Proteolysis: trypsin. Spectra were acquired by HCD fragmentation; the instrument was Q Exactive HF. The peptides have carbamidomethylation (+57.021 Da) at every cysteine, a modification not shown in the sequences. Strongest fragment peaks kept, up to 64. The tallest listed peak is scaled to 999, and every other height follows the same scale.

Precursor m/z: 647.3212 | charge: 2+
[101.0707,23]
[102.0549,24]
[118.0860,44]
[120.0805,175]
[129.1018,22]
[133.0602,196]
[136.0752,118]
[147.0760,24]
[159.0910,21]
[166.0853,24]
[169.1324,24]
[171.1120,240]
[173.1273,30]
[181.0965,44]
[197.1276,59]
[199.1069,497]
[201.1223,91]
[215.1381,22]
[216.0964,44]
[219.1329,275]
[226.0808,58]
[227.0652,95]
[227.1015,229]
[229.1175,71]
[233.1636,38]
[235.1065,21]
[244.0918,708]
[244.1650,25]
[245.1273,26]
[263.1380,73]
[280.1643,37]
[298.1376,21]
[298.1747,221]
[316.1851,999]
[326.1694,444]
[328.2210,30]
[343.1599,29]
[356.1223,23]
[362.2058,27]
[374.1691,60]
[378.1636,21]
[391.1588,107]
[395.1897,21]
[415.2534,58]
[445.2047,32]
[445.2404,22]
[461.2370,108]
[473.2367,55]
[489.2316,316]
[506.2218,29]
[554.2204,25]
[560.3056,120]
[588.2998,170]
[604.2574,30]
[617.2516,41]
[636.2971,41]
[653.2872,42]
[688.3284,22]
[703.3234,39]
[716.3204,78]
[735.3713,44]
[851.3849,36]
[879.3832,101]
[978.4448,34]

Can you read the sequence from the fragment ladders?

With a charge of 2+, the precursor at m/z 647.3212 amounts to 1292.628 Da as a neutral molecule.

y ladder from the C-terminus, baseline water + proton = 19.018:
y1 118.0860: +99.0682 = V
y2 219.1329: +101.0469 = T
y3 316.1851: +97.0522 = P
y4 415.2534: +99.0683 = V
From the last y ion to the intact peptide (MH+): 878.38 = unidentified residues

Take a proton (1.007) as the start and read the b series from the N-terminus:
b2 244.0918: +243.0845 = a gap that fits D + Q, or E + N, or G + W (order open)
b3 391.1588: +147.0670 = F
b5 617.2516: +226.0928 = a gap that fits E + P (order open)
b6 716.3204: +99.0688 = V
b7 879.3832: +163.0628 = Y
b8 978.4448: +99.0616 = V
How far from the last b ion to MH+ minus water? 297.18 = unidentified residues

From these steps alone: (243.0845 Da)F(226.0928 Da)VYVPTV.

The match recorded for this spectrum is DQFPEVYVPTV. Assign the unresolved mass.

DQ accounts for the 243.0845 gap (calc. 243.086).
PE accounts for the 226.0928 gap (calc. 226.095).
Calculated mass 1292.629 Da; observed 1292.628 Da.

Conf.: almost certain
Fragment matches: 316.1851 is y3, 244.0918 is b2, 199.1069 is int(PT), 326.1694 is int(PEV), 489.2316 is int(PEVY), 219.1329 is y2, 171.1120 is int(PT-CO), 227.1015 is int(PE), 298.1747 is y3-H2O, 120.0805 is immonium F, 588.2998 is int(PEVYV), 560.3056 is y5-H2O, 136.0752 is immonium Y, 461.2370 is int(YVPT), 391.1588 is b3, 879.3832 is b7, 227.0652 is b2-NH3, 201.1223 is y2-H2O, 716.3204 is b6, 263.1380 is int(VY), 229.1175 is int(EV), 374.1691 is int(FPE), 197.1276 is int(VP), 415.2534 is y4, 226.0808 is b2-H2O, 473.2367 is int(FPEV), 181.0965 is int(PT-H2O), 118.0860 is y1, 216.0964 is a2, 617.2516 is b5, 851.3849 is a7, 978.4448 is b8, 362.2058 is int(VYV), 245.1273 is int(FP), 102.0549 is immonium E, 169.1324 is int(VP-CO), 101.0707 is immonium Q, 688.3284 is a6